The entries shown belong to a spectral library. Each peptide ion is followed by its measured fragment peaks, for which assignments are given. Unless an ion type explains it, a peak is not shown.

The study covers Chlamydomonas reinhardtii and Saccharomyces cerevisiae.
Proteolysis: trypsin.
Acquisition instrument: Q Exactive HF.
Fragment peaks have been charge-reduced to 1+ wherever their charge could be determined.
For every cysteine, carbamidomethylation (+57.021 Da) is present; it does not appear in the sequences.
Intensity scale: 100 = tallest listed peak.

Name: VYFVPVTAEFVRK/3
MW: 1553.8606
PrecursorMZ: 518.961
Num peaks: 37
120.081 25 F immonium
129.102 9 y(1)-18
130.087 2 y(1)-17
136.076 54 Y immonium
147.113 5 y(1)
155.083 1 TA-18 internal
169.134 29 VP-28 internal
173.093 1 TA internal
183.114 2 VT-18 internal
197.129 18 VP internal
201.124 2 VT internal
219.150 18 FV-28 internal
235.145 41 a(2)
247.145 4 FV internal
263.139 19 b(2)
280.167 2 PVT-18 internal
283.144 13 YF-28 internal
298.176 7 PVT internal
303.216 2 y(2)
311.139 16 YF internal
369.213 1 PVTA internal
402.285 1 y(3)
410.207 5 b(3)
425.743 3 y(7)^2+
475.276 2 y(8)^2+
509.280 3 b(4)
549.350 6 y(4)
645.326 1 PVTAEF internal
678.395 9 y(5)
696.375 1 b(12)-17^2+
749.430 14 y(6)
806.441 1 b(7)
850.479 53 y(7)
949.546 11 y(8)
1028.591 8 y(9)-18
1046.599 100 y(9)
1145.662 3 y(10)
Estimated confidence: 99%

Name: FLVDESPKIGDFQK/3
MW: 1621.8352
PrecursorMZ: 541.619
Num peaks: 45
120.081 100 F immonium
129.102 20 y(1)-18
130.087 9 y(1)-17
143.118 4 IG-28 internal
147.113 14 y(1)
157.098 3 SP-28 internal
171.113 6 IG internal
185.093 2 SP internal
185.165 11 LV-28 internal
187.109 4 VD-28 internal
189.088 2 ES-28 internal
199.073 2 ES-18 internal
213.160 4 LV internal
215.103 13 VD internal
217.083 3 ES internal
226.155 13 PK internal
233.165 67 a(2)
245.077 7 DE internal
257.162 3 y(2)-18
258.143 5 y(2)-17
261.160 19 b(2)
275.172 3 y(2)
276.134 2 FQ internal
314.098 2 DES-18 internal
328.187 1 LVD internal
332.107 5 DES internal
339.238 2 PKI internal
344.145 7 VDE internal
422.241 11 y(3)
431.179 2 VDES internal
511.289 6 PKIGD internal
574.804 5 y(10)^2+
594.288 15 y(5)
658.356 6 PKIGDF internal
707.372 11 y(6)
738.396 2 y(13)^2+
835.464 3 y(7)
914.514 1 y(8)-18
915.500 3 y(8)-17
932.519 39 y(8)
1019.552 12 y(9)
1130.585 4 y(10)-18
1148.590 2 y(10)
1263.623 19 y(11)
1362.687 27 y(12)
Estimated confidence: 99%

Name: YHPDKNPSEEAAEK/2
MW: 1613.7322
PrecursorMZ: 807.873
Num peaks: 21
129.102 11 y(1)-18
130.087 3 y(1)-17
136.076 5 Y immonium
147.113 7 y(1)
258.145 3 y(2)-18
273.134 19 a(2)
276.156 3 y(2)
301.129 88 b(2)
341.184 3 PDK internal
347.194 1 y(3)
418.231 2 y(4)
455.225 3 PDKN internal
547.276 2 y(5)
717.336 2 y(13)-18^2+
860.399 18 y(8)
974.453 8 y(9)
1102.544 8 y(10)
1217.566 1 y(11)
1296.602 2 y(12)-18
1314.616 100 y(12)
1451.681 5 y(13)
Estimated confidence: 99%

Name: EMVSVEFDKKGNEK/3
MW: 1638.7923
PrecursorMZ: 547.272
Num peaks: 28
84.045 20 E-18 immonium
84.081 49 K-17 immonium
87.056 11 N immonium
88.039 7 D immonium
102.055 27 a(1)
104.053 16 M immonium
120.081 39 F immonium
129.102 98 y(1)-18
130.087 26 y(1)-17
147.113 50 y(1)
233.097 47 a(2)
243.079 16 b(2)-18
258.145 14 y(2)-18
261.092 21 b(2)
316.151 18 SVE internal
342.148 6 b(3)-18
352.209 10 y(6)^2+
447.220 27 y(4)
575.314 27 y(5)
690.367 17 y(12)^2+
703.405 17 y(6)
818.433 19 y(7)
965.506 42 y(8)
1076.532 60 y(9)-18
1094.542 17 y(9)
1193.621 37 y(10)
1262.646 18 y(11)-18
1280.646 100 y(11)
Estimated confidence: 99%